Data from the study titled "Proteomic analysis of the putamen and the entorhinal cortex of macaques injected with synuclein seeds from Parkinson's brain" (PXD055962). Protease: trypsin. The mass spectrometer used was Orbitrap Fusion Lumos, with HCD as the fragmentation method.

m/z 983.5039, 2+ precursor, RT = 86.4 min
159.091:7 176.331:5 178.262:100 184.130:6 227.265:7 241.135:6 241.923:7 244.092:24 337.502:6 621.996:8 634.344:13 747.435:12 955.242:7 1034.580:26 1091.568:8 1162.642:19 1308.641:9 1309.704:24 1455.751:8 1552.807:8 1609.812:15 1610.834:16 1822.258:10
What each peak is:
* 1034.580 = y10
* 244.092 = b2
* 1309.704 = y12
* 1162.642 = y11
* 1609.812 = y15
* 634.344 = y6
* 747.435 = y7
* 1552.807 = y14
* 159.091 = Imm-W
Call: DQLGGWFQSSLLTSVATR, probability 90%
Mods: none
Calculated mass: 1964.9956 Da
Backbone bonds with an ion: 8 of 17
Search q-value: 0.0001
Protein match: Isoleucine--tRNA ligase, mitochondrial (IARS2, A0A096NAX3)
Protein positions: 626-643
Order not shown by the fragments: D1-Q2, G5-W6, S9-L11, T13-R18